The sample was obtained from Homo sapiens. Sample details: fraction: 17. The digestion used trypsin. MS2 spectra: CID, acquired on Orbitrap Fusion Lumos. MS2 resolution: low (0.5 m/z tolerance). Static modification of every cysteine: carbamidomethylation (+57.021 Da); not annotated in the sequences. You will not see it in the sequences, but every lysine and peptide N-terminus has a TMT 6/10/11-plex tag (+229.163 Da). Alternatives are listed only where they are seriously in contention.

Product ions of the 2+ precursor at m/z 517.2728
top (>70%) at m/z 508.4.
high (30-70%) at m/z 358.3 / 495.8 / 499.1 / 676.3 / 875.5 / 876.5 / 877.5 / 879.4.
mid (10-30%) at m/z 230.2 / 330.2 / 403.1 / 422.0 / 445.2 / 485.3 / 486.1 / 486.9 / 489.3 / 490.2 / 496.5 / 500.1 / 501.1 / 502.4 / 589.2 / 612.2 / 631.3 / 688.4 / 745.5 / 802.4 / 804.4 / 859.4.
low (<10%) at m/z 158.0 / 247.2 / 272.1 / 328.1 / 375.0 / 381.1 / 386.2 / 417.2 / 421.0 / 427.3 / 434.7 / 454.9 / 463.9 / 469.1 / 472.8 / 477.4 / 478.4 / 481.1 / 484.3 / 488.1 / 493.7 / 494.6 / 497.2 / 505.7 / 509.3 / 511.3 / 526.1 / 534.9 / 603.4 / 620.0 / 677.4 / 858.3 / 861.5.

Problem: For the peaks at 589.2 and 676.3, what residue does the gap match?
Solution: With a residue mass of 87.0, serine (S) matches the gap of 87.1.

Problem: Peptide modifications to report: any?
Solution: No, none.

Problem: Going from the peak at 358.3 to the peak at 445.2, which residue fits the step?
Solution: The observed gap, 86.9, agrees with the residue mass of serine (S), 87.0.

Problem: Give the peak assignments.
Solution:
  403.1 y_5
  589.2 y_6
  676.3 y_7
  358.3 b_1
  445.2 b_2
  631.3 b_3
  688.4 b_4
  745.5 b_5
  802.4 b_6
  859.4 b_7
  158.0 y_1-NH3
  272.1 y_3-NH3
  386.2 y_5-NH3
  427.3 b_2-H2O
  330.2 a_1
  417.2 a_2
  603.4 a_3
  508.4 prec-H2O++
  677.4 y_7 M+1

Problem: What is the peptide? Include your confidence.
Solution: QSWGGGGR
Probability: 0.99

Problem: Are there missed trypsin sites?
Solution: Zero.